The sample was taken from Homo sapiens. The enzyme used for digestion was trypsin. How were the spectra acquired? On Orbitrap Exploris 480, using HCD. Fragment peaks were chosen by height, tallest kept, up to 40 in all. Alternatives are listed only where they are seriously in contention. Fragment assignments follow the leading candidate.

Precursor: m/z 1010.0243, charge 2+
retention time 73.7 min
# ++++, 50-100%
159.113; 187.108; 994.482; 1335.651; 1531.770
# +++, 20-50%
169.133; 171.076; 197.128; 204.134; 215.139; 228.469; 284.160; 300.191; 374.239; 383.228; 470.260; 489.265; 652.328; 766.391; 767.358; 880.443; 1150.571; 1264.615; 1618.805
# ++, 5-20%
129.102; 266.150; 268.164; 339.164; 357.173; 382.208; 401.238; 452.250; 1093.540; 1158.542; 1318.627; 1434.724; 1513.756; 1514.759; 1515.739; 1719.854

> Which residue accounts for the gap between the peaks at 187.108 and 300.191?
Peak-to-peak difference 113.083; matches leucine or isoleucine (L/I), residue mass 113.084.

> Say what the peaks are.
129.102 is y1-H2O, 159.113 is a2, 169.133 is internal PV-CO, 187.108 is b2, 197.128 is internal PV, 204.134 is y2, 215.139 is internal LT, 266.150 is internal SPV-H2O, 268.164 is internal PVA, 284.160 is internal SPV, 300.191 is b3, 374.239 is y4, 382.208 is internal PVAN, 383.228 is b4-H2O, 401.238 is b4, 470.260 is b5-H2O, 489.265 is y5, 652.328 is y6, 766.391 is y15²⁺, 767.358 is y7, 880.443 is y8, 994.482 is y9, 1150.571 is y11, 1264.615 is y12, 1318.627 is y13-NH3, 1335.651 is y13, 1434.724 is y14, 1513.756 is b15-NH3, 1514.759 is y15-NH3, 1531.770 is y15, 1618.805 is y16, 1719.854 is y17

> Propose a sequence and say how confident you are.
SVLTSPVANGVNLDYDGLGK, probability 99%